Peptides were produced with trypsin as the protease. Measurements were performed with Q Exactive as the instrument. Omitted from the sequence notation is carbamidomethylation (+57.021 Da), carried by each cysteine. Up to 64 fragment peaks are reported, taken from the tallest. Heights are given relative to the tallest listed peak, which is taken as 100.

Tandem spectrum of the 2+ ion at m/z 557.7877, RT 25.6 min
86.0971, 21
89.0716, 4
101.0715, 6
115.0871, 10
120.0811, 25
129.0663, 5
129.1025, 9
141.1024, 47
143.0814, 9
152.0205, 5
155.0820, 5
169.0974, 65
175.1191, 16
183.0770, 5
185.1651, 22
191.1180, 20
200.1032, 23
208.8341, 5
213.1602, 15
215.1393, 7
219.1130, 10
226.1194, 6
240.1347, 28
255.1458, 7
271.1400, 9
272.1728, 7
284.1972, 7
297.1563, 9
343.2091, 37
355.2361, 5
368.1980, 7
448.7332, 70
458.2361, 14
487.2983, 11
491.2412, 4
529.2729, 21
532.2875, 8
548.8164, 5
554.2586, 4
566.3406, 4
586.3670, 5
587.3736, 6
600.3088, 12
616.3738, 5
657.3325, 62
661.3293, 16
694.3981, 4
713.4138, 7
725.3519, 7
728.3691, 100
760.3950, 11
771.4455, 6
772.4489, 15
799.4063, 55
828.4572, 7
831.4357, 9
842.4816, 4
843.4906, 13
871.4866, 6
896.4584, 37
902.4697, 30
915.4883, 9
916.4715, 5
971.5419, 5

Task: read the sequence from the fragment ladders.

The precursor sits at m/z 557.7877 with charge 2+, so the neutral mass is 1113.561 Da.

The y-ion series, read from the C-terminus, with a start of 19.018 (water plus a proton):
y1 175.1191: +156.1013 = R
y2 272.1728: +97.0537 = P
y3 343.2091: +71.0363 = A
y 529.2729: +186.0638 = a gap that may be W, or A + D, or E + G (this step gives no order)
y 600.3088: +71.0359 = A
y 728.3691: +128.0603 = a gap that may be Q, or A + G (this step gives no order)
y 799.4063: +71.0372 = A
y 896.4584: +97.0521 = P
Last y -> MH+ (whole peptide): 218.11 = a gap that may be A + F (this step gives no order)

b series read N-terminus first; origin at a proton (1.007):
b2 219.1130: +218.1057 = a gap that may be A + F (this step gives no order)
b 458.2361: +239.1231 = an unassigned stretch
b 657.3325: +199.0964 = a gap that may be A + Q (this step gives no order)

b 458.2361 plus y 728.3691 differs from the neutral mass plus two protons by 71.03 = A
b 458.2361 plus y 600.3088 differs from the neutral mass plus two protons by 57.03 = G
b 657.3325 plus y 529.2729 differs from the neutral mass plus two protons by 71.03 = A
b 657.3325 plus y 343.2091 differs from the neutral mass plus two protons by 115.03 = D

Sequence with mass gaps: [gap 218.1057]PAAGAADAPR.

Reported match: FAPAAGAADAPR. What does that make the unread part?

Gap 218.1057 -> FA (218.106)
Its calculated mass is 1113.557 Da, and the precursor gives 1113.561.

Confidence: 0.99
Peak assignments: [(101.0715, "internal AG-CO"), (115.0871, "internal AA-CO"), (120.0811, "immonium F"), (129.0663, "internal AG"), (141.1024, "internal AP-CO"), (143.0814, "internal AA"), (169.0974, "internal AP"), (175.1191, "y1"), (191.1180, "a2"), (200.1032, "internal AAG"), (219.1130, "b2"), (240.1347, "internal APA"), (255.1458, "y2-NH3"), (271.1400, "internal AAGA"), (272.1728, "y2"), (297.1563, "internal PAAG"), (343.2091, "y3"), (448.7332, "y10++"), (458.2361, "b5"), (529.2729, "y5"), (600.3088, "y6"), (657.3325, "b8"), (728.3691, "y8"), (799.4063, "y9"), (896.4584, "y10")]